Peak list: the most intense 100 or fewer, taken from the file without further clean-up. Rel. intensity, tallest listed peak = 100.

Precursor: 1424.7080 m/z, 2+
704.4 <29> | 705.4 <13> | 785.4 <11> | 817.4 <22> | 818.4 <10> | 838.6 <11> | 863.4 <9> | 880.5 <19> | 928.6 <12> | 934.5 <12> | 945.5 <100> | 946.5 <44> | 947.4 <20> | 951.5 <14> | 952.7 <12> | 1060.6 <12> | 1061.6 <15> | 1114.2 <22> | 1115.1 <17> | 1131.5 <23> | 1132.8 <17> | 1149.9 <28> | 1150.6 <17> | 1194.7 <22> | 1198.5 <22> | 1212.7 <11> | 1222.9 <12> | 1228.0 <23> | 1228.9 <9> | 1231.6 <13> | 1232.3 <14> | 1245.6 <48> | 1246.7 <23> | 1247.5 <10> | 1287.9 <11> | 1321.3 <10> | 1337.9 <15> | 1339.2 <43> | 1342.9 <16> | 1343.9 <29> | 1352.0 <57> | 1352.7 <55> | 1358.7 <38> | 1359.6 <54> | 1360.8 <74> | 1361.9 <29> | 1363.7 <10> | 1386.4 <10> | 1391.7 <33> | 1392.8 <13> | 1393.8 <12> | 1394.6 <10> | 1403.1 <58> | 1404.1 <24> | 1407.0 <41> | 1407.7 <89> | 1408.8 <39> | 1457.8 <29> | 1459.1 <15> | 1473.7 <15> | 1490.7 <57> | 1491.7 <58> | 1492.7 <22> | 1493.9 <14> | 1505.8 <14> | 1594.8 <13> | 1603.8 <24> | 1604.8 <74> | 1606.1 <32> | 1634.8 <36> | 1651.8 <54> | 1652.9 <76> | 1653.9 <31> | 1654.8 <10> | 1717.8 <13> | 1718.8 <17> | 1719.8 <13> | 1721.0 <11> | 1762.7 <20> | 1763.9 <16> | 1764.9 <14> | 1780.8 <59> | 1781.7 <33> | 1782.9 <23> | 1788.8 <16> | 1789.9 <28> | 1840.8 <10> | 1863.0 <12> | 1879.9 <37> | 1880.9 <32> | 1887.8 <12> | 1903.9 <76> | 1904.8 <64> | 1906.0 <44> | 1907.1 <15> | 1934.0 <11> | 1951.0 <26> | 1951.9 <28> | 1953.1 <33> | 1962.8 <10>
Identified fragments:
704.4  y6
817.4  y7 +I
945.5  y8 +K
1060.6  y9 +D
1131.5  y10 +A
1245.6  y11 +N
1358.7  y12 +L
1457.8  y13 +V
1594.8  y14 +H
1651.8  y15 +G
1780.8  y16 +E
1879.9  y17 +V
1951.0  y18 +A
1114.2  y20++ +YL
785.4  b7
1391.7  b13
1490.7  b14 +V
1603.8  b15 +L
1717.8  b16 +N
1788.8  b17 +A
1903.9  b18 +D
1863.0  y17-NH3
1934.0  y18-NH3
951.5  b9-H2O
1473.7  b14-NH3
1363.7  a13
705.4  y6 M+1
818.4  y7 M+1
946.5  y8 M+1
1246.7  y11 M+1
1392.8  b13 M+1
1491.7  b14 M+1
1718.8  b16 M+1
1781.7  y16 M+1
1880.9  y17 M+1
1904.8  b18 M+1
1951.9  y18 M+1
ID: TASQYAYLAVEGHVLNADKINEGQEK (0.99)
Chemical formula: C124H194N34O43 | Monoisotopic mass: 2847.4039 Da | Precursor neutral mass: 2847.401 Da | Order not fixed by the main ion series: T1-A6, N21-K26

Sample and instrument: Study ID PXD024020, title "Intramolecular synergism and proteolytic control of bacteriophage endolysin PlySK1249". The study's record names Streptococcus agalactiae FSL S3-026 and Streptococcus dysgalactiae subsp. equisimilis SK1249. Digestion enzyme: trypsin. Fragment m/z values are accurate only to about 0.5.